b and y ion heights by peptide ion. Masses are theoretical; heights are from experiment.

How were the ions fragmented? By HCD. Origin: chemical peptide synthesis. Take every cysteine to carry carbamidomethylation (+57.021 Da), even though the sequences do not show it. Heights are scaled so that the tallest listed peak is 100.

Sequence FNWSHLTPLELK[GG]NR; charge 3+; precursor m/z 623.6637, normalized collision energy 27
175.119 = 11% y1
262.119 = 33% b2
266.154 = 4% y3^2
289.162 = 28% y2
322.696 = 17% y4^2
387.217 = 3% y5^2
443.714 = 14% b7^2
448.198 = 4% b3
492.285 = 82% y7^2
531.300 = 67% y3
542.809 = 5% y8^2
548.782 = 11% b9^2
613.304 = 14% b10^2
644.384 = 79% y4
667.881 = 16% y10^2
672.289 = 5% b5
711.397 = 17% y11^2
773.426 = 100% y5
785.373 = 20% b6
790.915 = 5% b12^2
804.436 = 55% y12^2
861.458 = 29% y13^2
983.563 = 63% y7
1084.611 = 18% y8
1096.557 = 13% b9
1197.695 = 5% y9
1225.600 = 21% b10

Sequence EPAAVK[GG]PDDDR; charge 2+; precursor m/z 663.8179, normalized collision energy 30
175.119 = 8% y1
290.146 = 19% y2
369.177 = 5% b4
405.173 = 12% y3
430.199 = 6% y6^2
468.245 = 4% b5
479.733 = 4% y7^2
515.252 = 3% y8^2
520.200 = 6% y4
599.297 = 6% y10^2
617.253 = 100% y5
859.390 = 44% y6
958.459 = 28% y7
1029.496 = 10% y8
1100.533 = 7% y9

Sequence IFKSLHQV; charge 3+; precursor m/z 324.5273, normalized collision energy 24
118.086 = 5% y1
246.145 = 9% y2
261.160 = 2% b2
356.211 = 21% y6^2
363.719 = 3% b6^2
383.204 = 21% y3
427.748 = 3% b7^2
429.745 = 100% y7^2
476.287 = 2% b4
496.288 = 5% y4
583.320 = 75% y5
711.415 = 15% y6
726.430 = 6% b6

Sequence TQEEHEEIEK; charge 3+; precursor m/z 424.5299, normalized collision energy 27
147.113 = 51% y1
230.114 = 44% b2
276.155 = 22% y2
313.132 = 5% b5^2
389.239 = 17% y3
392.695 = 49% y6^2
442.175 = 7% b7^2
457.217 = 20% y7^2
518.282 = 17% y4
521.738 = 100% y8^2
585.767 = 39% y9^2
647.325 = 34% y5
784.384 = 22% y6
883.343 = 12% b7
913.426 = 7% y7
996.427 = 5% b8

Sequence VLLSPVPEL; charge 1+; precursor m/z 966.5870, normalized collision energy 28
213.160 = 10% b2
261.145 = 1% y2
326.244 = 8% b3
358.197 = 100% y3
413.276 = 21% b4
457.266 = 2% y4
510.329 = 21% b5
554.318 = 34% y5
609.397 = 39% b6
641.350 = 12% y6
754.435 = 2% y7
835.492 = 3% b8

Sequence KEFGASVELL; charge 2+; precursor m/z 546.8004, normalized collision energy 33
132.102 = 43% y1
245.186 = 31% y2
258.145 = 3% b2
405.213 = 3% b3
462.235 = 4% b4
533.272 = 15% b5
620.304 = 24% b6
719.372 = 38% b7
848.415 = 100% b8
961.499 = 21% b9

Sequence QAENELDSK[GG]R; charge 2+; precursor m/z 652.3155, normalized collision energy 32
175.119 = 19% y1
200.103 = 27% b2
329.146 = 14% b3
417.257 = 13% y2
504.289 = 56% y3
619.316 = 99% y4
732.400 = 100% y5
861.442 = 52% y6
975.485 = 58% y7
1104.528 = 75% y8
1175.565 = 23% y9

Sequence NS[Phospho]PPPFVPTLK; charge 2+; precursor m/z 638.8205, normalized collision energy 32
147.113 = 11% y1
260.197 = 4% y2
282.049 = 6% b2
361.245 = 2% y3
401.247 = 7% y7^2
449.773 = 26% y8^2
458.297 = 32% y4
498.300 = 38% y9^2
557.366 = 4% y5
704.434 = 2% y6
801.487 = 41% y7
898.540 = 100% y8
995.592 = 12% y9